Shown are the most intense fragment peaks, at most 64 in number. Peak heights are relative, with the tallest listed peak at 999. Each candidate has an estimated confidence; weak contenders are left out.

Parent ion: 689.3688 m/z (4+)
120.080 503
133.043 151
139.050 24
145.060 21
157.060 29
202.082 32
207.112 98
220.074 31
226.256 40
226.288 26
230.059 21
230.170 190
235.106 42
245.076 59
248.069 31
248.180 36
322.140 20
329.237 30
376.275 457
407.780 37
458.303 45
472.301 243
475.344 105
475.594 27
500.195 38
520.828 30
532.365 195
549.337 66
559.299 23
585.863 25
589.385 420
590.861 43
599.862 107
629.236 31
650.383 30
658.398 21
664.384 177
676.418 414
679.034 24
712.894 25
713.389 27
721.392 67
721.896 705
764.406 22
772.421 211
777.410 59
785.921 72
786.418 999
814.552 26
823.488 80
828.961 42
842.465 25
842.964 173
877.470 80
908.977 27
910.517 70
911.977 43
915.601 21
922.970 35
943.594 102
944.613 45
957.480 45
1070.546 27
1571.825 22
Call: (+229.16)-VK(+229.16)QEPGTEDEIC(+57.02)SFSGGVK(+229.16) (0.99)
Formula: C111[13C]12H199N26[15N]3O39S | Calculated mass: 2753.4514 Da | Share of listed intensity explained: 86% | Backbone bonds with an ion: 17 of 18 | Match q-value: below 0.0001 | Protein match: E3 ubiquitin-protein ligase TRIM33 (TRIM33, Q9UPN9) | Residues: 775-793 | Residues whose order the peaks leave open: K2-Q3
Peak labels: 376.275: y1 | 475.344: y2 | 532.365: y3 | 589.385: y4 | 676.418: y5 | 823.488: y6 | 910.517: y7 | 1070.546: y8 | 329.237: b1 | 814.552: b3 | 407.780: b3++ | 943.594: b4 | 472.301: b4++ | 520.828: b5++ | 549.337: b6++ | 599.862: b7++ | 664.384: b8++ | 721.896: b9++ | 1571.825: b10 | 786.418: b10++ | 842.964: b11++ | 922.970: b12++ | 590.861: b7-H2O++ | 712.894: b9-H2O++ | 713.389: b9-NH3++ | 777.410: b10-H2O++ | 957.480: b13-H2O++ | 915.601: a4 | 145.060: internal SG | 202.082: internal SGG | 207.112: internal SF-CO | 220.074: internal C(+57.02)S-CO | 230.059: internal C(+57.02)S-H2O | 235.106: internal SF | 245.076: internal ED | 248.069: internal C(+57.02)S | 322.140: internal SFS | 500.195: internal PGTED | 629.236: internal PGTEDE | 120.080: imm F | 133.043: imm C(cam) | 230.170: cleaved tag

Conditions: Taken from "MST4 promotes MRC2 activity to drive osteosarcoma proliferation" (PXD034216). The sample analysed here came from Homo sapiens. Sample details: strain: SaOS-2; material: osteosarcoma cells; tmt mix: MST4 overexpression and empty vector control, three replicates each. Proteins were digested with trypsin. Peptides were fragmented with HCD and the spectra were recorded on Orbitrap Fusion.